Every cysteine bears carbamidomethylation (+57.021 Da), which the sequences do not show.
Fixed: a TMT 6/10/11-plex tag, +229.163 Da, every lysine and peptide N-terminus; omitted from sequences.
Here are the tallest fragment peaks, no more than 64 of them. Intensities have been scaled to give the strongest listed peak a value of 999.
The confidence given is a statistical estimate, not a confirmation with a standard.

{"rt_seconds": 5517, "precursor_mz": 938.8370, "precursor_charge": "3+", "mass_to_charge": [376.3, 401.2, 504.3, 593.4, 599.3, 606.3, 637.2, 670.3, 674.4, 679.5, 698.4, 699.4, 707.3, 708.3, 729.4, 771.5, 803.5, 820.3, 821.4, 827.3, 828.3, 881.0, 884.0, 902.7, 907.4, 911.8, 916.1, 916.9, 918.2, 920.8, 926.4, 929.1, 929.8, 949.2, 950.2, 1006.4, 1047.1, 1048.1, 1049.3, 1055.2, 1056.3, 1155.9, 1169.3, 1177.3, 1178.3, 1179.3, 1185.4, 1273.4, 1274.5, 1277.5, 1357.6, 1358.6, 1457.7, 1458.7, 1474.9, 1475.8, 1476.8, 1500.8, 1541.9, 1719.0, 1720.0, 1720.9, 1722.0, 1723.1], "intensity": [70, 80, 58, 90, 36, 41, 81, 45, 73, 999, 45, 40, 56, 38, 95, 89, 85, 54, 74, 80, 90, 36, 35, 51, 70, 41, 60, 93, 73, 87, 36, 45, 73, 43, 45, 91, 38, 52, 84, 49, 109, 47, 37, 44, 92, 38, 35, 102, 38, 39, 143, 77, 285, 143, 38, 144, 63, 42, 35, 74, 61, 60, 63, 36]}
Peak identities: 376.3 [y1 +K] | 504.3 [y2 +Q] | 674.4 [y4 +GI] | 803.5 [y5 +E] | 918.2 [y6 +D] | 1273.4 [y9 +PEE] | 637.2 [y9++] | 1457.7 [y11 +PS] | 729.4 [y11++] | 1056.3 [b6] | 1185.4 [b7 +E] | 593.4 [b7++] | 1357.6 [b9 +GD] | 679.5 [b9++] | 771.5 [b11++ +PS] | 1006.4 [b15++] | 1155.9 [b18++ +EGI] | 599.3 [y3-H2O] | 698.4 [b2-H2O] | 926.4 [b5-NH3] | 1274.5 [y9 iso1] | 1358.6 [b9 iso1] | 1458.7 [y11 iso1]
Ranking:
1) KELGGLEGDPSPEEDEGIQK, very strong
Formula: C113[13C]12H203N26[15N]3O43
Calculated mass: 2813.4903 Da
Protein match: Protein canopy homolog 3 (CNPY3, Q9BT09)
Position in protein: 247-266
Neutral mass: 2813.489 Da
Order not shown by the fragments: K1-L6, G8-D9, P10-S11, P12-E14, G17-I18

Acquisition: In terms of species, the sample is from Homo sapiens. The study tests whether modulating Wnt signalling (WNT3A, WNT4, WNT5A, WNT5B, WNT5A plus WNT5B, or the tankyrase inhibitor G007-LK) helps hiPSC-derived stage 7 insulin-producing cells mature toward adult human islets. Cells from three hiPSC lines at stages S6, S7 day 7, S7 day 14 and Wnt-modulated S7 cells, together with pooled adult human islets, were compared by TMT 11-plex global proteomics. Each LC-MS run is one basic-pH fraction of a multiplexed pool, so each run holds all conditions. The sample: run type: fraction series; material: hiPSC-derived pancreatic endocrine cells and adult pancreatic islets (mixed in TMT pool); extract: basic pH reversed-phase peptide fraction. Digestion was done with trypsin. Which instrument and fragmentation? Orbitrap Fusion and CID. Fragments were measured at unit resolution, so match them within 0.5 m/z.